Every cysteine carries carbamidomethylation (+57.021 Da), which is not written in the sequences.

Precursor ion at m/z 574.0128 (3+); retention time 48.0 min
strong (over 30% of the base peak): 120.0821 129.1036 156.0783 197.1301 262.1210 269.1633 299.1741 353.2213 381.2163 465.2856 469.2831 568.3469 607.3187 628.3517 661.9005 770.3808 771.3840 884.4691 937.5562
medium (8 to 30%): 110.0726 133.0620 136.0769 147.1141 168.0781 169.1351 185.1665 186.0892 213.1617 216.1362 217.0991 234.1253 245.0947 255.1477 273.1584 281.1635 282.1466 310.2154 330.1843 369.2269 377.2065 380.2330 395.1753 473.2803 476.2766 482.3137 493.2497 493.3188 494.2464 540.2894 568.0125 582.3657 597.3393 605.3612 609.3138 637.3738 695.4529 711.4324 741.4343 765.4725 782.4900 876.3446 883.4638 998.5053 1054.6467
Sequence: QGLVIGSKPVIYPVLH
Estimated probability: 0.99
Chemical formula: C82H134N20O20; Explained intensity: 54%; Bonds covered: 11 of 15; Protein match: Intraflagellar transport protein 81 homolog (IFT81, Q8WYA0); Location: 88-103; Taxon: Homo sapiens
Identified fragments:
110.0726: imm H
136.0769: imm Y
156.0783: y1
168.0781: b2-H2O
169.1351: internal PV-CO
185.1665: internal LV-CO
186.0892: b2
197.1301: internal PV
213.1617: internal LV
216.1362: internal SK
255.1477: internal GSK-H2O
269.1633: y2
273.1584: internal GSK
281.1635: b3-H2O
282.1466: b3-NH3
299.1741: b3
310.2154: internal PVI
380.2330: b4-H2O
381.2163: b4-NH3
465.2856: y4
469.2831: y8++
473.2803: internal PVIY
493.3188: b5-H2O
568.0125: prec-H2O+++
568.3469: b6
605.3612: y11++
628.3517: y5
637.3738: b7-H2O
661.9005: y12++
711.4324: y13++
741.4343: y6
765.4725: b8-H2O
937.5562: y8
Likely co-fragmented peptide: FNLYMVTEK, charge 2, m/z 572.79; its peaks: y1 147.1141, b2 262.1210, y3 377.2065, y4 476.2766, y5 607.3187, y6 770.3808, y7 883.4638

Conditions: Sampled organism(s): Homo sapiens. Fragmentation was carried out by HCD.